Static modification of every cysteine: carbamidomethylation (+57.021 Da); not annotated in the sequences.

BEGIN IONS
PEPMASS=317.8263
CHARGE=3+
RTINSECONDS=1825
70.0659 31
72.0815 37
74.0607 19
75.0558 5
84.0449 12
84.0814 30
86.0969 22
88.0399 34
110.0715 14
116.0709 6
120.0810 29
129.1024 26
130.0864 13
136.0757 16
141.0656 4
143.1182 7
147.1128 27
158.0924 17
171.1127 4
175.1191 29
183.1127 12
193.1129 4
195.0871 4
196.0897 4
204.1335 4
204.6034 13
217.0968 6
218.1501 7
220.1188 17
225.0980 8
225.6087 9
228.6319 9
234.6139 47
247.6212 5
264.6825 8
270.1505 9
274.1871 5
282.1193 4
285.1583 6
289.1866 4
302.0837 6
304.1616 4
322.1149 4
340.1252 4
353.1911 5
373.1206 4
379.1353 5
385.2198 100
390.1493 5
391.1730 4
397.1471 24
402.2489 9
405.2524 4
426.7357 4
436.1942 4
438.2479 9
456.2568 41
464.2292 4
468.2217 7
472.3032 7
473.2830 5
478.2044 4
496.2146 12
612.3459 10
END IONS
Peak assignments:
175.1191,y1+
274.1871,y2+
385.2198,y3+
193.1129,y3++
456.2568,y4+
228.6319,y4++
612.3459,y6+
340.1252,b3+
397.1471,b4+
496.2146,b5+
158.0924,y1-NH3+
438.2479,y4-H2O+
220.1188,y4-NH3++
322.1149,b3-H2O+
379.1353,b4-H2O+
478.2044,b5-H2O+
88.0399,a1+
468.2217,a5+
143.1182,int VA-CO
171.1127,int VA
195.0871,int HG
225.0980,int SH
282.1193,int SHG
72.0815,Imm-V
110.0715,Imm-H
Candidate: DSHGVAQ(-nh3)VR [70%]
Measured neutral mass: 950.457 Da

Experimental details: This one is from Homo sapiens. Digestion enzyme: trypsin. Fragment spectra were generated by HCD and measured on Q Exactive HF.